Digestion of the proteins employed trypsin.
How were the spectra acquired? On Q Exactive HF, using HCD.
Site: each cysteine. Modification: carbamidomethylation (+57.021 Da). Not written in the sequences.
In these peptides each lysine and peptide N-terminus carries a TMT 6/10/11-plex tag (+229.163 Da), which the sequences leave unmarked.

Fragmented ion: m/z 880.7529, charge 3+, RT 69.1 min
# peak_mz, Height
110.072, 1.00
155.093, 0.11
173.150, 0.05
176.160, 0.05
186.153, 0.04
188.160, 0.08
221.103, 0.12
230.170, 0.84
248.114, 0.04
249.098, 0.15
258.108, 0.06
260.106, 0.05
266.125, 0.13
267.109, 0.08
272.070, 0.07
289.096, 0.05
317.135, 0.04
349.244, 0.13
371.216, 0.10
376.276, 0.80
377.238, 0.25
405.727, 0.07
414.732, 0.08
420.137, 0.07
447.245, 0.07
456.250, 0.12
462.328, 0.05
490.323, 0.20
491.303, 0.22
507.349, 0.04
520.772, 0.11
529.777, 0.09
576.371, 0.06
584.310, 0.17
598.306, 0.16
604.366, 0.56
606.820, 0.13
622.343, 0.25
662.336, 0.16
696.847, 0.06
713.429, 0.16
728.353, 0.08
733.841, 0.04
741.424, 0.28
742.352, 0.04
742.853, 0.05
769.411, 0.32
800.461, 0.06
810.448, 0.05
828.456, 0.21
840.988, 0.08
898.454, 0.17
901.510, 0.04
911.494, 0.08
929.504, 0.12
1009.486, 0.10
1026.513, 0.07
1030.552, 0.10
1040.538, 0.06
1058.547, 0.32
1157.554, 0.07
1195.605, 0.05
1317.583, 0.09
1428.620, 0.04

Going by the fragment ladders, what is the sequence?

For precursor m/z 880.7529 and charge 3+: neutral mass 2639.237 Da.

y ladder, starting at 19.018 for water plus a proton, read from the C-terminus:
y1 376.276: +357.258 = K(+229.16)
y2 491.303: +115.027 = D
y3 622.343: +131.040 = M
y4 769.411: +147.068 = F
y5 898.454: +129.043 = E
y6 1026.513: +128.059 = Q
y7 1157.554: +131.041 = M
y8 1317.583: +160.029 = C(+57.02)
What remains between the final y ion and the whole peptide (MH+)? 1322.66 = an open gap

b-ion ladder, read starting at the N-terminus, from a single proton (1.007):
b1 377.238: +376.231 = F with the terminal +229.16
b2 490.323: +113.085 = L/I
b3 604.366: +114.043 = N
b4 741.424: +137.058 = H
b5 828.456: +87.032 = S
b6 929.504: +101.048 = T
b7 1058.547: +129.043 = E
b8 1195.605: +137.058 = H

Given the precursor mass, the b ion at 1195.605 and the y ion at 1317.583 break bonds that are 128.06 apart: Q

The match is FLNHSTEHQCMQEFMDK (calculated mass 2639.234 Da). The mass differences alone cannot distinguish L from I.

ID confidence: confident
What each peak is: 376.276 = y1 | 491.303 = y2 | 622.343 = y3 | 769.411 = y4 | 898.454 = y5 | 1026.513 = y6 | 1157.554 = y7 | 1317.583 = y8 | 377.238 = b1 | 490.323 = b2 | 604.366 = b3 | 741.424 = b4 | 371.216 = b4++ | 828.456 = b5 | 414.732 = b5++ | 929.504 = b6 | 1058.547 = b7 | 529.777 = b7++ | 1195.605 = b8 | 598.306 = b8++ | 662.336 = b9++ | 742.352 = b10++ | 1009.486 = y6-NH3 | 1428.620 = y9-NH3 | 810.448 = b5-H2O | 405.727 = b5-H2O++ | 911.494 = b6-H2O | 456.250 = b6-H2O++ | 1040.538 = b7-H2O | 520.772 = b7-H2O++ | 733.841 = b10-NH3++ | 349.244 = a1 | 462.328 = a2 | 576.371 = a3 | 713.429 = a4 | 800.461 = a5 | 901.510 = a6 | 1030.552 = a7 | 249.098 = internal EH-H2O | 258.108 = internal QE | 260.106 = internal MQ | 266.125 = internal HQ | 267.109 = internal EH | 289.096 = internal QC | 420.137 = internal QCM | 110.072 = H immonium | 230.170 = cleaved tag | 742.853 = b10++ isotope